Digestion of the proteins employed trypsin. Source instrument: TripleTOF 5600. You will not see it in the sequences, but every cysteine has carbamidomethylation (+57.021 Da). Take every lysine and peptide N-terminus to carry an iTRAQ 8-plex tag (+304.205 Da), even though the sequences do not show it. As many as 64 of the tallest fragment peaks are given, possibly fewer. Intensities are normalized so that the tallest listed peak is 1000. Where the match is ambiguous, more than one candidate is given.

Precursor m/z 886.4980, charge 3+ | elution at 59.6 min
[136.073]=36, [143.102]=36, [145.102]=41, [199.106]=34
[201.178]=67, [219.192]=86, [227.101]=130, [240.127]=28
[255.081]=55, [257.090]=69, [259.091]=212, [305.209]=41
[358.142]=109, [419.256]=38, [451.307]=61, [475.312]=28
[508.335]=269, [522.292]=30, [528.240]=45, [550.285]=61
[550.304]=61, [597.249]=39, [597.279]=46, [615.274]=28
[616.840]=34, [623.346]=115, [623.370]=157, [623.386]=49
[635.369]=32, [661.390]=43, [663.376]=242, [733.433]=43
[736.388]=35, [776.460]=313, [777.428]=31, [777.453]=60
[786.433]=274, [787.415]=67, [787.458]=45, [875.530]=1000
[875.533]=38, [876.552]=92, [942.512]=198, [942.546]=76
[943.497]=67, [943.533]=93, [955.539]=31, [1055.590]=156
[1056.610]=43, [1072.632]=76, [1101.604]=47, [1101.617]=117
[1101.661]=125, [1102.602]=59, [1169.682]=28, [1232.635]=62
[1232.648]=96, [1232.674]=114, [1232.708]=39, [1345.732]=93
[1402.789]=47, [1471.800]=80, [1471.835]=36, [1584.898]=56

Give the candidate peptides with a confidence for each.
#1 NMIIVPEMIGSIIGVYN[Deamidated]GK, probability 99%

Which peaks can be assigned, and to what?
Y immonium at 136.07, int. PEM at 358.14, b1 at 419.26, y2 at 508.34, a2 at 522.29, b2 at 550.30, y3 at 623.37, b3 at 663.38, b4 at 776.46, y4 at 786.43, b5 at 875.53, y6 at 942.51, y7 at 1055.59, b7 at 1101.62, b8 at 1232.67, b9 at 1345.73, b10 at 1402.79, b11-H2O at 1471.80, b12-H2O at 1584.90

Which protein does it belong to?
Protein FAR1-RELATED SEQUENCE (Ahy_A06g026381, A0A445CKC1), residues 96 to 114; the same sequence is also encoded elsewhere (other genes: 4).

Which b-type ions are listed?
b1, b2, b3, b4, b5, b7, b8, b9 and b10.